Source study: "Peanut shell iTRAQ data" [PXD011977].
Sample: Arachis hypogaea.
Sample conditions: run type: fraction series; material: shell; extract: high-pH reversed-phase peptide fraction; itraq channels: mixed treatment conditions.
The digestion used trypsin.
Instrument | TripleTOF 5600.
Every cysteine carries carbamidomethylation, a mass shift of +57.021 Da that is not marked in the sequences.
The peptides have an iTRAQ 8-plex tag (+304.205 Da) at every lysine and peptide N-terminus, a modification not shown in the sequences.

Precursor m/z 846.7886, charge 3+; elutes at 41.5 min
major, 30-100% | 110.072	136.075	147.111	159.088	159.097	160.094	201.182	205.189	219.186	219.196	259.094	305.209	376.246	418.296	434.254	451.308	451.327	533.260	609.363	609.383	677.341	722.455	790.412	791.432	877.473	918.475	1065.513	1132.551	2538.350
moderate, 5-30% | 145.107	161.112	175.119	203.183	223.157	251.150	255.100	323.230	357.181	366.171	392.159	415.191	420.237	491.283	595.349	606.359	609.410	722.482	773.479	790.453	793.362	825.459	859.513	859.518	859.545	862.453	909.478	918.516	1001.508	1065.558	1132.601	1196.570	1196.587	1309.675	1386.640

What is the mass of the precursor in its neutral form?
2537.344 Da, i.e. (m/z − 1.00728) × 3.

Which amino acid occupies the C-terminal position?
K, that is, lysine.

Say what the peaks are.
677.341 [b3+], 609.383 [y3+], 2538.350 [precursor+], 451.327 [y1+], 110.072 [imm. H], 305.209 [tag ion], 1065.513 [b6+], 790.412 [b4+], 918.475 [b5+], 434.254 [b1+], 1132.551 [b7-CH4SO+], 722.482 [y4+], 859.518 [y5+], 1196.570 [b7+], 606.359 [y9-H2O++]

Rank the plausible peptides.
EQDIQM(ox)MLAAEVHLGTK, 99%

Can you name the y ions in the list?
y1, y3, y4 and y5.

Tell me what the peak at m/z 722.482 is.
The peak at m/z 722.482 is assigned to y4+, which represents the last 4 residues (LGTK), charge 1+.